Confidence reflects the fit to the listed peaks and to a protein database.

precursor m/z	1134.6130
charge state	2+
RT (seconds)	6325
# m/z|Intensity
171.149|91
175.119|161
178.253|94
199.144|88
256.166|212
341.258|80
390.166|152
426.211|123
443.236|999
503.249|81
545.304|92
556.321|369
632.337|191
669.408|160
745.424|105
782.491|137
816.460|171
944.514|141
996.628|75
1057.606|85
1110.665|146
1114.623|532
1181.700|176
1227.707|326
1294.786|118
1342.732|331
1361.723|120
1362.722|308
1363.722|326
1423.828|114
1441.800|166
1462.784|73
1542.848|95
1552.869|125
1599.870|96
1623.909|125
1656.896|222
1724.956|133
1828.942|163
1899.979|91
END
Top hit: VVGLAGDGGTVDIGLQALSGAIER, 99%
Formula: C97H166N28O34
Calculated mass: 2267.2121 Da
Precursor error: -0.3 ppm
Intensity explained: 45%
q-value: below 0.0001
Observed mass: 2267.211 Da
Residues the ladder does not order: G6-D7, G20-E23
Annotated peaks: 175.12 [y1 +R] | 545.30 [y5] | 632.34 [y6 +S] | 745.42 [y7 +L] | 816.46 [y8 +A] | 944.51 [y9 +Q] | 1057.61 [y10 +L] | 1114.62 [y11 +G] | 1227.71 [y12 +I] | 1342.73 [y13 +D] | 1441.80 [y14 +V] | 1542.85 [y15 +T] | 1599.87 [y16 +G] | 1656.90 [y17 +G] | 1828.94 [y19 +GD] | 1899.98 [y20 +A] | 199.14 [b2 +VV] | 256.17 [b3 +G] | 171.15 [a2]
Apparently also in the isolation window: SVNNGATAEELANTLLLLPGNR (2+, m/z 1134.11): 443.24 [y4] | 556.32 [y5] | 669.41 [y6] | 782.49 [y7] | 996.63 [y9] | 1110.67 [y10] | 1181.70 [y11] | 1294.79 [y12] | 1423.83 [y13] | 1552.87 [y14] | 1623.91 [y15] | 1724.96 [y16]

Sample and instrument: organism=Moorella thermoacetica ATCC 39073. Conditions of this sample: strain: ATCC 39073. Peptides were generated by digestion with trypsin. Instrument used: Orbitrap Fusion Lumos. Fragmentation used: HCD.